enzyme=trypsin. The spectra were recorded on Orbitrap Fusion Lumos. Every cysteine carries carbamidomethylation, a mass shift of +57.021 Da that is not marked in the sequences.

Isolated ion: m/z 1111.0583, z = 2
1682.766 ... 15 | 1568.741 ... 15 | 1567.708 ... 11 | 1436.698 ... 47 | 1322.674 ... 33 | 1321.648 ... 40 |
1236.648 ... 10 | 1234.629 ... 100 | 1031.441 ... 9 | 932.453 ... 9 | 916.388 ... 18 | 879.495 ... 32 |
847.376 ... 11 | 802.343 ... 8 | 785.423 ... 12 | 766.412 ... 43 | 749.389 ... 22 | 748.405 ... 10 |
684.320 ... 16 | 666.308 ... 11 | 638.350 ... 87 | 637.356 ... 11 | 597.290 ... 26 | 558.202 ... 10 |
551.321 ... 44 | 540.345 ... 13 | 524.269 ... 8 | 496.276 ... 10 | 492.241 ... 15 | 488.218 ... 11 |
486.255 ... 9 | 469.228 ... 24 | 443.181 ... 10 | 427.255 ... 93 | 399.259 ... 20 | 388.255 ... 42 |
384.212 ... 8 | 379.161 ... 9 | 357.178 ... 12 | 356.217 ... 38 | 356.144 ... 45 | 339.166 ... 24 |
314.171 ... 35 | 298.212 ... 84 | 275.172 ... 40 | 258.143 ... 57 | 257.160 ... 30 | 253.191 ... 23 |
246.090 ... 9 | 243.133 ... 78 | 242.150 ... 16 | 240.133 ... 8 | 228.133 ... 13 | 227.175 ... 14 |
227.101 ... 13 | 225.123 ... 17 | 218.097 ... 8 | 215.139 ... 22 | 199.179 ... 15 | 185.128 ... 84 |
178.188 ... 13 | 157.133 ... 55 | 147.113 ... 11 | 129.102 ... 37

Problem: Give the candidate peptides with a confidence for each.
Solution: ALIELNMDSPEELQSYIQK
Conf.: very high, 99%
Alternatives: n/a

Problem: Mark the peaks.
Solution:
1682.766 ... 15 [?] | 1568.741 ... 15 [?] | 1567.708 ... 11 [?] | 1436.698 ... 47 [y12] | 1322.674 ... 33 [?] | 1321.648 ... 40 [y11] |
1236.648 ... 10 [?] | 1234.629 ... 100 [y10] | 1031.441 ... 9 [?] | 932.453 ... 9 [?] | 916.388 ... 18 [?] | 879.495 ... 32 [y7] |
847.376 ... 11 [?] | 802.343 ... 8 [?] | 785.423 ... 12 [b7] | 766.412 ... 43 [y6] | 749.389 ... 22 [y6-NH3] | 748.405 ... 10 [y6-H2O] |
684.320 ... 16 [int PEELQS] | 666.308 ... 11 [?] | 638.350 ... 87 [y5] | 637.356 ... 11 [b6-NH3] | 597.290 ... 26 [int PEELQ] | 558.202 ... 10 [?] |
551.321 ... 44 [y4] | 540.345 ... 13 [b5] | 524.269 ... 8 [?] | 496.276 ... 10 [?] | 492.241 ... 15 [int LQSY] | 488.218 ... 11 [int ELNM] |
486.255 ... 9 [?] | 469.228 ... 24 [int PEEL] | 443.181 ... 10 [?] | 427.255 ... 93 [b4] | 399.259 ... 20 [a4] | 388.255 ... 42 [y3] |
384.212 ... 8 [?] | 379.161 ... 9 [int QSY] | 357.178 ... 12 [int ELN] | 356.217 ... 38 [int LIE] | 356.144 ... 45 [int PEE] | 339.166 ... 24 [int ELN-H2O] |
314.171 ... 35 [?] | 298.212 ... 84 [b3] | 275.172 ... 40 [y2] | 258.143 ... 57 [y2-NH3] | 257.160 ... 30 [y2-H2O] | 253.191 ... 23 [?] |
246.090 ... 9 [int NM] | 243.133 ... 78 [int IE] | 242.150 ... 16 [int LQ] | 240.133 ... 8 [?] | 228.133 ... 13 [int LN] | 227.175 ... 14 [int LI] |
227.101 ... 13 [int PE] | 225.123 ... 17 [int IE-H2O] | 218.097 ... 8 [int NM-CO] | 215.139 ... 22 [int IE-CO] | 199.179 ... 15 [int LI-CO] | 185.128 ... 84 [b2] |
178.188 ... 13 [?] | 157.133 ... 55 [a2] | 147.113 ... 11 [y1] | 129.102 ... 37 [y1-H2O]

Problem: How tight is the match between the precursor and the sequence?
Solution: The calculated m/z equals 1111.0565; accordingly, the error equals +1.6 ppm.